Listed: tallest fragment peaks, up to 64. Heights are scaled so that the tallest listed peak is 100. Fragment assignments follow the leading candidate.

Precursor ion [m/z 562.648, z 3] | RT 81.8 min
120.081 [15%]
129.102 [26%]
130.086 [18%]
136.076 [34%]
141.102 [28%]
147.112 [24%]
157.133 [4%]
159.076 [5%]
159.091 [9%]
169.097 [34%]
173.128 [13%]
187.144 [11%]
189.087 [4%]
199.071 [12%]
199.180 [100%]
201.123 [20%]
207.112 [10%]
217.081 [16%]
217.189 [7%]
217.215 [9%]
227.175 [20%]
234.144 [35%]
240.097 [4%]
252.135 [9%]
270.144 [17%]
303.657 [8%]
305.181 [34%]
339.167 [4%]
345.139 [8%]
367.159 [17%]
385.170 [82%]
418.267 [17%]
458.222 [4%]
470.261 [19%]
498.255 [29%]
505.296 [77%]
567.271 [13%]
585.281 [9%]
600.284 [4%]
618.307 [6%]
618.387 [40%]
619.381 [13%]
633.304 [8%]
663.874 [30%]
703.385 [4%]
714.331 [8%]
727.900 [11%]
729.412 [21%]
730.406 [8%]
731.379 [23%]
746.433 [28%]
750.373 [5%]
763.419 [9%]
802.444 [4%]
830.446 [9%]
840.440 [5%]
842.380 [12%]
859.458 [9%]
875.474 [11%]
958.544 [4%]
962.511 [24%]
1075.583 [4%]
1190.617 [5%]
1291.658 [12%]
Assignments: 129.10 y1-H2O; 130.09 y1-NH3; 141.10 int. PA-CO; 147.11 y1; 159.08 int. AS; 169.10 int. PA; 189.09 int. TD-CO; 199.07 int. TD-H2O; 199.18 a2; 201.12 y4-NH3++; 217.08 int. TD; 227.18 b2; 234.14 y2; 252.14 int. PAT-H2O; 270.14 int. PAT; 305.18 y3; 345.14 int. SEQ; 385.17 int. PATD; 418.27 y4; 458.22 int. ISEQ; 498.26 int. PATDI; 505.30 y5; 618.39 y6; 729.41 y7-NH3; 746.43 y7; 875.47 y8; 962.51 y9; 1075.58 y10; 1190.62 y11; 1291.66 y12
Peptide call: LIPATDISEQISLASK (near certain)
PTMs: none | Elemental formula: C74H128N18O26 | Theoretical neutral mass: 1684.9247 Da | Explained intensity: 68% | Bonds covered: 13 of 15 | Order taken from the database: P3-A4

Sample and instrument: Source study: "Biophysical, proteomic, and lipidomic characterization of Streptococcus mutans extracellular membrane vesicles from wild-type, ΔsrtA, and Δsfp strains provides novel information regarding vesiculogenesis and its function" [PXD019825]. Source species: Streptococcus mutans serotype C. Recorded for this sample: material: cytoplasmic membrane; medium: Terleckyj defined medium; genotype: wild type. The peptides result from digestion with trypsin. Note that the instrument was Q Exactive HF.